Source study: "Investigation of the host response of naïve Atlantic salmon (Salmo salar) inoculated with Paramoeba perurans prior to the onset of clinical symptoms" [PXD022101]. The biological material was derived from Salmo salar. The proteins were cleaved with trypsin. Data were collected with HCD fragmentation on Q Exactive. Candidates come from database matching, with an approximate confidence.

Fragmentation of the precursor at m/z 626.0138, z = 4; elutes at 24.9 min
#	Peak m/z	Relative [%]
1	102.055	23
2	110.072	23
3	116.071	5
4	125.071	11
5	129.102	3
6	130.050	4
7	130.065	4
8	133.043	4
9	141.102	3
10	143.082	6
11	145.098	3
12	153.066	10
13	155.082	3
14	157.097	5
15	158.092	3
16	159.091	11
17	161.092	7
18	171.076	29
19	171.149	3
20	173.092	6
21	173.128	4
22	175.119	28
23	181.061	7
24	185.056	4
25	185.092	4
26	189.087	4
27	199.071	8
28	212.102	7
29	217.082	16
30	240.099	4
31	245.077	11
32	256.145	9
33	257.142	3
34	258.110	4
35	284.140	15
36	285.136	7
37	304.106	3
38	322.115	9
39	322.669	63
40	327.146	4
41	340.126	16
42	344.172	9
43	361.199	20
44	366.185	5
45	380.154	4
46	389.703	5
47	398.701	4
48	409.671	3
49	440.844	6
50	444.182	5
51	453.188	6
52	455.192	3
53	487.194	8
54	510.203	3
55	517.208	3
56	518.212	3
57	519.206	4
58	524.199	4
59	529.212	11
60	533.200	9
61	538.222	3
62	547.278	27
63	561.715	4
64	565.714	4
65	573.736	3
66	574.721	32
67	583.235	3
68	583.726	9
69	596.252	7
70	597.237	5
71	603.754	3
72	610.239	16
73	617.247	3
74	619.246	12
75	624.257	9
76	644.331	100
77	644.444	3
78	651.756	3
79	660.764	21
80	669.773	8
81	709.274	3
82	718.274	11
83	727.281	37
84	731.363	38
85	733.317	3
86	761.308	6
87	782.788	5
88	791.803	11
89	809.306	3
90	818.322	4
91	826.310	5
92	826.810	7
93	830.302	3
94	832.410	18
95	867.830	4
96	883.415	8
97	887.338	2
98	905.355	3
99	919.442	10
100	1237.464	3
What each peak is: 175.119 (y1 +R); 361.199 (y2 +W); 547.278 (y3 +W); 644.331 (y4 +P); 322.669 (y4^2+); 731.363 (y5 +S); 366.185 (y5^2+); 832.410 (y6 +T); 919.442 (y7 +S); 340.126 (b3 +DSH); 487.194 (b4 +F); 624.257 (b5 +H); 761.308 (b6 +H); 409.671 (b7^2+ +G); 453.188 (b8^2+ +S); 533.200 (b9^2+ +C(cam)); 583.726 (b10^2+ +T); 619.246 (b11^2+ +A); 669.773 (b12^2+ +T); 727.281 (b13^2+ +D); 791.803 (b14^2+ +E); 158.092 (y1-NH3); 344.172 (y2-NH3); 185.056 (b2-H2O); 322.115 (b3-H2O); 444.182 (b8-H2O^2+); 524.199 (b9-H2O^2+); 574.721 (b10-H2O^2+); 610.239 (b11-H2O^2+); 660.764 (b12-H2O^2+); 718.274 (b13-H2O^2+); 826.310 (b15-H2O^2+); 733.317 (a6); 145.098 (int(TA-CO)); 155.082 (int(TA-H2O)); 157.097 (int(SP-CO)); 161.092 (int(ST-CO)); 171.076 (int(ST-H2O)); 173.092 (int(TA)); 185.092 (int(SP)); 189.087 (int(ST)); 199.071 (int(TD-H2O)); 217.082 (int(TD)); 245.077 (int(DE)); 256.145 (int(PW-CO)); 257.142 (int(HF-CO)); 284.140 (int(PW)); 285.136 (int(HF)); 102.055 (Imm-E); 110.072 (Imm-H); 133.043 (Imm-C(cam)); 159.091 (Imm-W); 826.810 (b15-H2O^2+ isotope)
Top hit: DSHFHHGSC(cam)TATDESTSPWWR [near certain, 99%]
Mods: carbamidomethylation on C9 | Matched intensity: 79% | Bonds covered: 18 of 20 | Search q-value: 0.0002 | Measured neutral mass: 2500.026 Da | Order taken from the database: D1-H3